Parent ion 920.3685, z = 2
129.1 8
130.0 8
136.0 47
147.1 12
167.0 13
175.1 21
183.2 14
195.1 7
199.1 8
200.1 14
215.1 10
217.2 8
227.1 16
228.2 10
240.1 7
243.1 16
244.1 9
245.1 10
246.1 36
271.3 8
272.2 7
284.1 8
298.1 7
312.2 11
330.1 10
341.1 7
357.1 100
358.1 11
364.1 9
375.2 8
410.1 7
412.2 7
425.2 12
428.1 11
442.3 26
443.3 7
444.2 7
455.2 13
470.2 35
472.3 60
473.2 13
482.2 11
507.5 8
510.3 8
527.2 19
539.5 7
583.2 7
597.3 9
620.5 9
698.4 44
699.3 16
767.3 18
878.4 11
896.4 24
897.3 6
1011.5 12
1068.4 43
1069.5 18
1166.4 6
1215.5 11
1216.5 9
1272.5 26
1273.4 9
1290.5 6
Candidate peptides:
#1 [-17.0265]-QMNLGFGDES[+79.9663]PEPEAR | 99%
Mods: cyclisation to pyroglutamate on the N-terminus and phosphorylation on S10
Molecular formula: C74H111N20O31PS
Source protein: Rho GTPase-activating protein 23 (Arhgap23, Q69ZH9)
Protein's organism: Mus musculus
Explained peaks: 175.1 y1, 246.1 y2, 375.2 y3, 472.3 y4, 698.4 y6, 1166.4 y10, 243.1 b2, 357.1 b3, 470.2 b4, 527.2 b5, 455.2 y4-NH3, 767.3 y7-H3PO4, 896.4 y8-H3PO4, 1011.5 y9-H3PO4, 1068.4 y10-H3PO4, 1215.5 y11-H3PO4, 1272.5 y12-H3PO4, 510.3 b5-NH3, 215.1 a2, 442.3 a4, 473.2 y4+i, 699.3 y6+i, 897.3 y8-H3PO4+i, 1069.5 y10-H3PO4+i, 1216.5 y11-H3PO4+i, 1273.4 y12-H3PO4+i

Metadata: The sample is from Mus musculus. Acquisition instrument: Orbitrap Fusion Lumos. The fragment scans are low resolution (about ±0.5 m/z).